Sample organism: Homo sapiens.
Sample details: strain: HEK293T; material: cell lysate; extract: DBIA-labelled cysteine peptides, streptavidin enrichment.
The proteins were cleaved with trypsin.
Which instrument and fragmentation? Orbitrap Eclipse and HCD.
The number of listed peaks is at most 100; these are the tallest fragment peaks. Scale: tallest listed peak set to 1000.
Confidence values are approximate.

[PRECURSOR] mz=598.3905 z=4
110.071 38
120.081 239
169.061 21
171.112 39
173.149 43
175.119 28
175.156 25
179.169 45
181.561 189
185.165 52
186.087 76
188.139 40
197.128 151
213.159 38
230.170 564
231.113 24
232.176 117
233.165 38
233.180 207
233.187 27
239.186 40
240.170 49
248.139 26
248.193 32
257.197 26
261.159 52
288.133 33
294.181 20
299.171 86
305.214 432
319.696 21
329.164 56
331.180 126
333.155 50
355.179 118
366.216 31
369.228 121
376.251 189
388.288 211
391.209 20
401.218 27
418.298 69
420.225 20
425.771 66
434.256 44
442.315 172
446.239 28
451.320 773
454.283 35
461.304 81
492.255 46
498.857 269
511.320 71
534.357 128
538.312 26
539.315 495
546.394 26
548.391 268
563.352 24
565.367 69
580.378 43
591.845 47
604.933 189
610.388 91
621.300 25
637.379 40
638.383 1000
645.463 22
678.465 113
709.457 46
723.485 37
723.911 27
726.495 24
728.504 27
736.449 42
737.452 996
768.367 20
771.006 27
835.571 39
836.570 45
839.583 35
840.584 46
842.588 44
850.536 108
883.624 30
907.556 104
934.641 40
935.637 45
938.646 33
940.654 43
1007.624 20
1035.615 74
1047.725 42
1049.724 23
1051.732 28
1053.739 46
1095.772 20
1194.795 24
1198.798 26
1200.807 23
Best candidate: [TMTpro]-AYVVLGQFLVLK[TMTpro]K[TMTpro]
How sure: high
Modified residues: a TMTpro tag on the N-terminus, a TMTpro tag on K12 and a TMTpro tag on K13
Mass error: +1.9 ppm
Share of listed intensity explained: 61%
Taxon: Homo sapiens
Precursor neutral mass: 2389.533 Da
Order taken from the database: none
Peak annotations: 120.081 = immonium F, 171.112 = int. LG, 185.165 = int. VL-28, 186.087 = int. GQ, 213.159 = int. VL, 233.165 = int. FL-28, 261.159 = int. FL, 299.171 = int. LGQ, 305.214 = intact tag, 333.155 = int. GQF, 376.251 = b(1), 442.315 = y(2)(2+), 446.239 = int. LGQF, 451.320 = y(1), 498.857 = y(3)(2+), 511.320 = a(2), 539.315 = b(2), 546.394 = int. LK[TMTpro], 548.391 = y(4)(2+), 604.933 = y(5)(2+), 610.388 = a(3), 638.383 = b(3), 645.463 = int. VLK[TMTpro], 678.465 = y(6)(2+), 709.457 = a(4), 737.452 = b(4), 771.006 = y(8)(2+), 850.536 = b(5), 883.624 = y(2), 907.556 = b(6), 1007.624 = a(7), 1035.615 = b(7), 1095.772 = y(4)